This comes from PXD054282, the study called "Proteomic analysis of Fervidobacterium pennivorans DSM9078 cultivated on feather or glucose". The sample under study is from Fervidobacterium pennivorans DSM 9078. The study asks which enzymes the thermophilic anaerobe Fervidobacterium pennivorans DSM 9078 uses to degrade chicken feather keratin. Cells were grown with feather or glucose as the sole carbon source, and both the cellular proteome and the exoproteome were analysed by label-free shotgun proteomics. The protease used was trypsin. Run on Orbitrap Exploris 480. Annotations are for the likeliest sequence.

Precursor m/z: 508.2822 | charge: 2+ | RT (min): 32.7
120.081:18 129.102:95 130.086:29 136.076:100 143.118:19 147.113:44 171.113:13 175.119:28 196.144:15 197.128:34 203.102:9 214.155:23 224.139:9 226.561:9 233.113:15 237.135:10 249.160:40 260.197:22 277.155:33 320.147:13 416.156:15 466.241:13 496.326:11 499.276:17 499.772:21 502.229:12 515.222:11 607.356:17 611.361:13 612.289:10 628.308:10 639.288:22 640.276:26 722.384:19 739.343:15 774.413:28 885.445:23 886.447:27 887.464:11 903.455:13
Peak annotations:
147.113 → y1 +K
260.197 → y2 +L
496.326 → y4 +HV
774.413 → y6 +YD
129.102 → y1-H2O
130.086 → y1-NH3
224.139 → b2-H2O
502.229 → b4-H2O
639.288 → b5-H2O
640.276 → b5-NH3
320.147 → b5-H2O 2+
739.343 → b6-NH3
214.155 → a2
499.276 → precursor-H2O 2+
499.772 → precursor-NH3 2+
237.135 → int(HV)
249.160 → int(LY-CO)
277.155 → int(LY)
416.156 → int(YDH)
515.222 → int(YDHV)
136.076 → immonium Y
Match: QLYDHVLK (almost certain)
Elemental formula: C47H74N12O13
Calculated monoisotopic mass: 1014.5498 Da
Explained intensity: 65%
Bonds covered: 4 of 7
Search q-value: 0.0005
Protein's organism: Fervidobacterium pennivorans
Order taken from the database: Q1-L2, Y3-D4, H5-V6